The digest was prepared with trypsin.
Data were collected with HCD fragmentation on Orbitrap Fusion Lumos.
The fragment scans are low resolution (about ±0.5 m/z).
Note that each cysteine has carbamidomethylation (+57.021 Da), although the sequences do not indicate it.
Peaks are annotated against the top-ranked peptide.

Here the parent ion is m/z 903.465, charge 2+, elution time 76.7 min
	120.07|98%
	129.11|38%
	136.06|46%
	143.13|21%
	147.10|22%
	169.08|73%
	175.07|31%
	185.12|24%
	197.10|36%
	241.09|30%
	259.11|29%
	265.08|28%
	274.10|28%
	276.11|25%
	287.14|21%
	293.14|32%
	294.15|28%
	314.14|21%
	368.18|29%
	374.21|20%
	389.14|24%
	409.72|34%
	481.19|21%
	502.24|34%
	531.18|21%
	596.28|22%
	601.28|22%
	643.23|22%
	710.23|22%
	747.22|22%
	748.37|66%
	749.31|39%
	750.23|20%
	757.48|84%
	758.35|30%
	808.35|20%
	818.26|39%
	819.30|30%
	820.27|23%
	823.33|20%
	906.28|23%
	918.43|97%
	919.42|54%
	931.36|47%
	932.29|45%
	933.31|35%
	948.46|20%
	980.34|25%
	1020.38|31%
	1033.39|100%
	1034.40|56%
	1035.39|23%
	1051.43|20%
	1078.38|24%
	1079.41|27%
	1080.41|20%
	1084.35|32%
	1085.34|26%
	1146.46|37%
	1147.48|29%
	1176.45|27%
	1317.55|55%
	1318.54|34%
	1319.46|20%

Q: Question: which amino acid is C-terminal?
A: Arginine [R].

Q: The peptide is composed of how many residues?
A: Residue count: 16.

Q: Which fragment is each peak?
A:
y1 +R 175.07
y2 +V 274.10
y4 +NN 502.24
y5 +V 601.28
y6 +F 748.37
y8 +GL 918.43
y9 +D 1033.39
y10 +I 1146.46
y12 +GN 1317.55
y14++ +PV 757.48
b2 +YE 293.14
b6-NH3 643.23
a2 265.08
F immonium 120.07
y6 isotope 749.31
y8 isotope 919.42
y9 isotope 1034.40
y10 isotope 1147.48
y12 isotope 1318.54

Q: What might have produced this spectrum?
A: YEPVGNIDGLFVNNVR [99%]

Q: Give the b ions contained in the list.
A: b2.

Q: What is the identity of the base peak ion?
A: The annotation at m/z 1033.39 is y9, which stands for the last 9 residues (DGLFVNNVR), charge 1+.

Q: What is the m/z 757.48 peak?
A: m/z 757.48: y14++, the last 14 residues (PVGNIDGLFVNNVR), charge 2+.

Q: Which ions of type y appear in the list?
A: y1, y2, y4, y5, y6, y8, y9, y10, y12 and y14.